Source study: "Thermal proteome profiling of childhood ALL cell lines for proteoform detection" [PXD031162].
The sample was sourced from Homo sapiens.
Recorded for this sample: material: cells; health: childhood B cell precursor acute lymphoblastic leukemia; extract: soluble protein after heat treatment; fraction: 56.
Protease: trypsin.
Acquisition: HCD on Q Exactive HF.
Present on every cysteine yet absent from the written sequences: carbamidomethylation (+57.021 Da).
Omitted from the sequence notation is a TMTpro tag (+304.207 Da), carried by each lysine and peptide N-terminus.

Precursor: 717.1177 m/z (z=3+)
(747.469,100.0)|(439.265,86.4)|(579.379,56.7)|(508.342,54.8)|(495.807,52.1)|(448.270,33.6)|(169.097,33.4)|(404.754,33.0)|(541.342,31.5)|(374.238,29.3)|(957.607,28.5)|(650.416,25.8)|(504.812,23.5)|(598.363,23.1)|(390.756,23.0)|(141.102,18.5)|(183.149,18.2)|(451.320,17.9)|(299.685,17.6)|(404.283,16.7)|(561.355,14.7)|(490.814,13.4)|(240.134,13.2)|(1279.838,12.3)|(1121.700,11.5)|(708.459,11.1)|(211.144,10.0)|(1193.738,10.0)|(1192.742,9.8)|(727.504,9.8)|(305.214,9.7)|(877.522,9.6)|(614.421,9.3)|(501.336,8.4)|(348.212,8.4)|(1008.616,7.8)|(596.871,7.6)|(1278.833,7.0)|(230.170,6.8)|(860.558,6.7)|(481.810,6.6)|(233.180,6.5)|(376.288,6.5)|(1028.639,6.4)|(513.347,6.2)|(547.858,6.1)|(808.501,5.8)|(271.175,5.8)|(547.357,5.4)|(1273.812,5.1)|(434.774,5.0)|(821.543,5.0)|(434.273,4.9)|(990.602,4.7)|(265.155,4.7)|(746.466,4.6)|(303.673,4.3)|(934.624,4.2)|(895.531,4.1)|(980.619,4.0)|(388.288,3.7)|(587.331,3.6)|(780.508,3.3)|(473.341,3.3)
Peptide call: VHGPLSLLAPLPAAGK
Confidence: confident
Mods: only the fixed ones
Precursor mass error: +1.5 ppm
Matched intensity: 83%
Species: Homo sapiens
Measured neutral mass: 2148.331 Da
Stretches of unproven order: none
Labelled peaks: int AP-CO at 141.102, int AP at 169.097, int PL-CO at 183.149, int PL at 211.144, int PAA at 240.134, b2 2+ at 271.175, b3 2+ at 299.685, tag ion at 305.214, b4 2+ at 348.212, y5 2+ at 374.238, a1 at 376.288, b1 at 404.283, b5 2+ at 404.754, b6-H2O 2+ at 439.265, b6 2+ at 448.270, y1 at 451.320, b7-H2O 2+ at 495.807, b7 2+ at 504.812, y2 at 508.342, a2 at 513.347, b2 at 541.342, b8 2+ at 561.355, y3 at 579.379, b9 2+ at 596.871, b3 at 598.363, y4 at 650.416, y5 at 747.469, a5 at 780.508, b5 at 808.501, y6 at 860.558, b6-H2O at 877.522, b6 at 895.531, y7 at 957.607, a7 at 980.619, b7-H2O at 990.602, b7 at 1008.616, y8 at 1028.639, b8 at 1121.700, b9 at 1192.742, b9 iso1 at 1193.738